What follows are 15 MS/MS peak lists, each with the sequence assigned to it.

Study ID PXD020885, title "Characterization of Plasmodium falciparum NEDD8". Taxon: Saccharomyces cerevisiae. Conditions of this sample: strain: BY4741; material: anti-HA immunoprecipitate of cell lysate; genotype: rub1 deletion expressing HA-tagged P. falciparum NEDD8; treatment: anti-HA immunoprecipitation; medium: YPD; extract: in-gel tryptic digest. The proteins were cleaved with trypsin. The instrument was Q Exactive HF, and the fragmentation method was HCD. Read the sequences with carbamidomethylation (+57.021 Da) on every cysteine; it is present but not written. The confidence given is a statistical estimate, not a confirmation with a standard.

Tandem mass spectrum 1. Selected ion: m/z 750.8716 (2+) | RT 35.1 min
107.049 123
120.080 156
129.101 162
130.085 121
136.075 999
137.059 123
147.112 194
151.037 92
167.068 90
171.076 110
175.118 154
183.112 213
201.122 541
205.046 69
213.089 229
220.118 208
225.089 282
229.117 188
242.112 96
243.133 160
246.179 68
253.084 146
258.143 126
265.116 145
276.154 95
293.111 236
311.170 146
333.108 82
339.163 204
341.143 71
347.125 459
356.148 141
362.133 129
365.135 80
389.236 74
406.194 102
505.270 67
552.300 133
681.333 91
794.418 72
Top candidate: EVYESVIEYIEK [0.90]
Fragment annotation: 129.10 = y1-18, 130.09 = y1-17, 136.08 = immonium Y, 147.11 = y1, 201.12 = a2, 229.12 = b2, 258.14 = y2-18, 276.15 = y2, 389.24 = y3, 406.19 = internal IEY, 552.30 = y4, 681.33 = y5, 794.42 = y6

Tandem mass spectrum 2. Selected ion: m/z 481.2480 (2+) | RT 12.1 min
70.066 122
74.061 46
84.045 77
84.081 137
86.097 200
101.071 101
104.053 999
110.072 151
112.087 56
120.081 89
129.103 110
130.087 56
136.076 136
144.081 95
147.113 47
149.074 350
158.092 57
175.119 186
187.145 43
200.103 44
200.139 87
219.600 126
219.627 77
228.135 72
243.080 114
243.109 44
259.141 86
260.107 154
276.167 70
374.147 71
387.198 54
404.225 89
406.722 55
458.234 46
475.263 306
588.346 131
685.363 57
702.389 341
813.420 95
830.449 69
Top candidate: MQNIAQTR [0.99]
Fragment annotation: 74.06 = immonium T, 84.05 = immonium Q-17, 86.10 = immonium L/I, 101.07 = immonium Q, 104.05 = immonium M, 112.09 = immonium R-17, 158.09 = y1-17, 175.12 = y1, 200.10 = internal AQ, 200.14 = internal NI-28, 228.14 = internal NI, 243.08 = b2-17, 243.11 = internal QN, 259.14 = y2-17, 260.11 = b2, 276.17 = y2, 374.15 = b3, 387.20 = y3-17, 404.23 = y3, 406.72 = y7-18^2, 458.23 = y4-17, 475.26 = y4, 588.35 = y5, 685.36 = y6-17, 702.39 = y6, 813.42 = y7-17, 830.45 = y7

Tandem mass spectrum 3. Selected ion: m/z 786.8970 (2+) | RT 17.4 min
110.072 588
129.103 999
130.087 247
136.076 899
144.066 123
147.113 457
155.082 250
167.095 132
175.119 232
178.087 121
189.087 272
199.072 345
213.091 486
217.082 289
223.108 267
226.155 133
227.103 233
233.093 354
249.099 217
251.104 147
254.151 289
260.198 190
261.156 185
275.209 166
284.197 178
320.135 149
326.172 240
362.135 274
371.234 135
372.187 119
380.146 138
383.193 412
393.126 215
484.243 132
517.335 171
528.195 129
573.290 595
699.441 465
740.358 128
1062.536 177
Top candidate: DTEGNELDPEVVKK [0.90]
Fragment annotation: 129.10 = y1-18, 130.09 = y1-17, 147.11 = y1, 189.09 = a2, 199.07 = b2-18, 217.08 = b2, 275.21 = y2, 699.44 = y6

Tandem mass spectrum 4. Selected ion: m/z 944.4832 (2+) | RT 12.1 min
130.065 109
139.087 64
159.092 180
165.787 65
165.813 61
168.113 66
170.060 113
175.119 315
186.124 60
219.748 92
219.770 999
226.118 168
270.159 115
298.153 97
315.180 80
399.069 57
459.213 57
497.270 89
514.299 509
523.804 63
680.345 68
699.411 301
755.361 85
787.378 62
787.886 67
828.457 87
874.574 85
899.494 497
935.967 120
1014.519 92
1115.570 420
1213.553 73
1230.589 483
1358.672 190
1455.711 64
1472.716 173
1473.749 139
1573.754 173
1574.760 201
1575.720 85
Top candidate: KWTNKDTDAEGKPLER [0.98]
Fragment annotation: 159.09 = immonium W, 175.12 = y1, 186.12 = internal GK, 298.15 = b2-17, 315.18 = b2, 497.27 = y4-17, 514.30 = y4, 699.41 = y6, 828.46 = y7, 899.49 = y8, 935.97 = precursor-17^2, 1014.52 = y9, 1115.57 = y10, 1213.55 = y11-17, 1230.59 = y11, 1358.67 = y12, 1455.71 = y13-17, 1472.72 = y13, 1573.75 = y14, 1574.76 = y14 M+1

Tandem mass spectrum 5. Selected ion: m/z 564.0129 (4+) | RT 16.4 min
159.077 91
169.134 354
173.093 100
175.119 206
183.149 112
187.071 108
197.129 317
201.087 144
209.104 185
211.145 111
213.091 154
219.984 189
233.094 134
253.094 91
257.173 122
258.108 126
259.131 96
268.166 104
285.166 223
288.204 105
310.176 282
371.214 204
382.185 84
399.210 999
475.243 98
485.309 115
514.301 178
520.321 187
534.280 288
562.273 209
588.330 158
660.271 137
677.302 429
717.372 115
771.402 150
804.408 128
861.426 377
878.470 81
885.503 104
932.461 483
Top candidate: RGANYDAEEMTHDDKPLYK [0.90]
Fragment annotation: 257.17 = a3, 285.17 = b3, 310.18 = y2, 371.21 = a4, 382.19 = b4-17, 399.21 = b4, 534.28 = a5, 562.27 = b5, 660.27 = b6-17, 677.30 = b6, 878.47 = y7

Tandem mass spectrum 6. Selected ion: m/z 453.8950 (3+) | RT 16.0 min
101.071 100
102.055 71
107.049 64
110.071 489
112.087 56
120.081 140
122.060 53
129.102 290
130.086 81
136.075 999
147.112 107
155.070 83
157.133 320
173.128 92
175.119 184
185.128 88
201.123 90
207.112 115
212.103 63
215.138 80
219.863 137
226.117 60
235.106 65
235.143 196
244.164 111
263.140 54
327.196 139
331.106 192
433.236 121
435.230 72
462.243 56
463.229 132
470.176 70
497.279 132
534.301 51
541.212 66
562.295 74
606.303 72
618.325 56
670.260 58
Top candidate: VYAIEATCHAPK [0.90]
Fragment annotation: 102.06 = immonium E, 110.07 = immonium H, 129.10 = y1-18, 130.09 = y1-17, 136.08 = immonium Y, 147.11 = y1, 235.14 = a2, 244.16 = y2, 263.14 = b2, 435.23 = y4-17

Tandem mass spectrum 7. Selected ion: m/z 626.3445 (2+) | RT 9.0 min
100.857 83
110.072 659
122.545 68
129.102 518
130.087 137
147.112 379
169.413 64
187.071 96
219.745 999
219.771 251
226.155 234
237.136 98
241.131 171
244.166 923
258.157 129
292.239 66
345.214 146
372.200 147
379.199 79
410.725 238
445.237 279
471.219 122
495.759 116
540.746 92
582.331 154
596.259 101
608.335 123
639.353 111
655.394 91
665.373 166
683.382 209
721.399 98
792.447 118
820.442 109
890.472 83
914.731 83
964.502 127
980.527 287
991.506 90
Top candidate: TRNPLTHSTPK [0.99]
Fragment annotation: 110.07 = immonium H, 129.10 = y1-18, 130.09 = y1-17, 147.11 = y1, 226.16 = y2-18, 241.13 = b2-17, 244.17 = y2, 258.16 = b2, 345.21 = y3, 372.20 = b3, 410.73 = b7^2, 445.24 = b8-18^2, 495.76 = b9-18^2, 582.33 = b5, 665.37 = b6-18, 683.38 = b6, 792.45 = a7, 820.44 = b7, 991.51 = b9-17

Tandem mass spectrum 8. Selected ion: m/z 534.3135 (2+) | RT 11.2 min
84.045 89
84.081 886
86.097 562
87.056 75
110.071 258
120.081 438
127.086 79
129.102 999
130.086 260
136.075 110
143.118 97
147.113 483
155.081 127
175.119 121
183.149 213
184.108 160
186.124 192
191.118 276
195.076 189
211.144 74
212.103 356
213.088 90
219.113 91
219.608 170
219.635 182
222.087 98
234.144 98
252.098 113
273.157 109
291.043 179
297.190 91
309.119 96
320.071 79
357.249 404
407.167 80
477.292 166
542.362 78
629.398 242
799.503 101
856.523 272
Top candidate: NPGGLSGKPIK [0.99]
Fragment annotation: 84.08 = immonium K-17, 86.10 = immonium L/I, 87.06 = a1, 127.09 = internal PG-28, 129.10 = y1-18, 130.09 = y1-17, 147.11 = y1, 155.08 = internal PG, 183.15 = internal PI-28, 184.11 = a2, 186.12 = internal GK, 195.08 = b2-17, 211.14 = internal PI, 212.10 = b2, 252.10 = b3-17, 273.16 = internal SGK, 309.12 = b4-17, 357.25 = y3, 477.29 = y10^2, 542.36 = y5, 629.40 = y6, 799.50 = y8, 856.52 = y9

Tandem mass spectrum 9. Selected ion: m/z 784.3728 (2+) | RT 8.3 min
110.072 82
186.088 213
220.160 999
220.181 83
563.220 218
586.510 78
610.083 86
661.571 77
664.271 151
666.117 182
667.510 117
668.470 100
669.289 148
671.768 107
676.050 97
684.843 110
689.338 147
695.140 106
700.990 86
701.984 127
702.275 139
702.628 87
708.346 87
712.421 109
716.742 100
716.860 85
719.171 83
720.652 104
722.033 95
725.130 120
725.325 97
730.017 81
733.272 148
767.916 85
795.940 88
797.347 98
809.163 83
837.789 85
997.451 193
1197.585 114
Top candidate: NANATVTVCHSHTR [0.90]
Fragment annotation: 110.07 = immonium H, 186.09 = b2, 797.35 = y6, 997.45 = y8, 1197.59 = y10

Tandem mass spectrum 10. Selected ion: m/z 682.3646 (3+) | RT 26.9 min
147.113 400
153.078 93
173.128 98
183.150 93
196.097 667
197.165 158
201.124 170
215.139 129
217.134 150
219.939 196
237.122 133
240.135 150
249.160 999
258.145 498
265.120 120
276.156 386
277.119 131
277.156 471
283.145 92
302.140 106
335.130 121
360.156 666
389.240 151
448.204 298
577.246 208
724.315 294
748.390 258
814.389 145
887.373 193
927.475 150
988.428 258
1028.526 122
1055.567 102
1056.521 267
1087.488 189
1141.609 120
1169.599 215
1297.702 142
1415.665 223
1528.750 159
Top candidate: KLTCRPGLELEPFDLEK [0.90]
Fragment annotation: 147.11 = y1, 258.15 = y2-18, 276.16 = y2, 360.16 = internal PFD, 389.24 = y3, 748.39 = y6, 1055.57 = b9, 1297.70 = b11

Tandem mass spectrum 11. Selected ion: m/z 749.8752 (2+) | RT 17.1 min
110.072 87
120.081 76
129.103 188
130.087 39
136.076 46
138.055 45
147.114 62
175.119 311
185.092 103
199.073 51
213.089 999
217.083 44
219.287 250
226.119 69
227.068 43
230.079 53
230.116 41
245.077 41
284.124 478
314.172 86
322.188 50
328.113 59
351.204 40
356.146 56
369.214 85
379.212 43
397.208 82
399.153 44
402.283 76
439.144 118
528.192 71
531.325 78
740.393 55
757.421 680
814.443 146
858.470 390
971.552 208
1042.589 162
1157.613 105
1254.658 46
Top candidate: EDPDALTPEEVKR [0.99]
Fragment annotation: 175.12 = y1, 217.08 = a2, 227.07 = b2-18, 245.08 = b2, 284.12 = internal PDA, 328.11 = internal DPD, 356.15 = internal PEE, 379.21 = y6^2, 397.21 = internal PDAL, 399.15 = internal DPDA, 402.28 = y3, 439.14 = b4-18, 528.19 = b5, 531.33 = y4, 740.39 = y6-17, 757.42 = y6, 858.47 = y7, 971.55 = y8, 1042.59 = y9, 1157.61 = y10, 1254.66 = y11

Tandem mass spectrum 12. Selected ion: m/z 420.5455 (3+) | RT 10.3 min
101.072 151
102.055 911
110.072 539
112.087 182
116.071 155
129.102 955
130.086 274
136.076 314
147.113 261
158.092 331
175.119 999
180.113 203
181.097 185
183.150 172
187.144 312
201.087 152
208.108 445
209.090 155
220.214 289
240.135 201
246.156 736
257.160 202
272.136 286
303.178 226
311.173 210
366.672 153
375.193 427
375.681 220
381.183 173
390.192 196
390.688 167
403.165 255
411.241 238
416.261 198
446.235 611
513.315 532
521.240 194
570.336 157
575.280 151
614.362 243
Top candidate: EKALNEEAEAR [0.99]
Fragment annotation: 102.06 = a1, 112.09 = immonium R-17, 158.09 = y1-17, 175.12 = y1, 240.14 = b2-18, 246.16 = y2, 311.17 = b3-18, 375.19 = y3, 446.24 = y4, 575.28 = y5

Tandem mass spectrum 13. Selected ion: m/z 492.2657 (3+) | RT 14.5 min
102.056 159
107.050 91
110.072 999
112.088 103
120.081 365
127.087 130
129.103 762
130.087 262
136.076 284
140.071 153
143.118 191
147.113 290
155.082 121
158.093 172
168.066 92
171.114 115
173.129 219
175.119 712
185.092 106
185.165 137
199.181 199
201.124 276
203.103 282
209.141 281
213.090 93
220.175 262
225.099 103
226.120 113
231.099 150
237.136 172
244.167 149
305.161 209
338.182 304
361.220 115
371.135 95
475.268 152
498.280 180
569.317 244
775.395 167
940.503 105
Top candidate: TELLDKDEVERK [0.90]
Fragment annotation: 102.06 = immonium E, 112.09 = immonium R-17, 129.10 = y1-18, 130.09 = y1-17, 147.11 = y1, 203.10 = a2, 213.09 = b2-18, 231.10 = b2, 775.40 = y6

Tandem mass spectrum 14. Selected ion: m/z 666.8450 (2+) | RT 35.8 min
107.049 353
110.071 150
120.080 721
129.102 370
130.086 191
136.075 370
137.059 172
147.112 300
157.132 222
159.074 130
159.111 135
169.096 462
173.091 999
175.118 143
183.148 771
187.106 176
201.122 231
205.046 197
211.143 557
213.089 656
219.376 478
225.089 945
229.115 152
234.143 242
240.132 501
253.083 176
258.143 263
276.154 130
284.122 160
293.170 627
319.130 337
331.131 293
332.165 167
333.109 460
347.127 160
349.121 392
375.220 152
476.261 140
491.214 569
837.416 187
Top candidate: ADPLVSLMMVEK [0.90]
Fragment annotation: 129.10 = y1-18, 130.09 = y1-17, 147.11 = y1, 159.07 = a2, 258.14 = y2-18, 276.15 = y2, 284.12 = b3, 375.22 = y3, 837.42 = y7

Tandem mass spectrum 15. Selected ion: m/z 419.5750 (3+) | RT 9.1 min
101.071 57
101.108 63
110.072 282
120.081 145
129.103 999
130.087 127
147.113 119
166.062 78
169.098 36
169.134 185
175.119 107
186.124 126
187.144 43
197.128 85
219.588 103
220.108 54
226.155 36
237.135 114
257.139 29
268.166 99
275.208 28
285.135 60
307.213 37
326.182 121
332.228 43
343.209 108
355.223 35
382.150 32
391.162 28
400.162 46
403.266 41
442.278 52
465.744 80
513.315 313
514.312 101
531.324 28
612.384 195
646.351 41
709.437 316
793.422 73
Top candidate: VKVHFDQAGKK [0.99]
Fragment annotation: 101.07 = immonium Q, 101.11 = immonium K, 110.07 = immonium H, 120.08 = immonium F, 129.10 = y1-18, 130.09 = y1-17, 147.11 = y1, 275.21 = y2, 332.23 = y3, 391.16 = internal FDQ, 400.16 = internal HFD, 403.27 = y4, 465.74 = y8^2, 531.32 = y5, 646.35 = y6, 793.42 = y7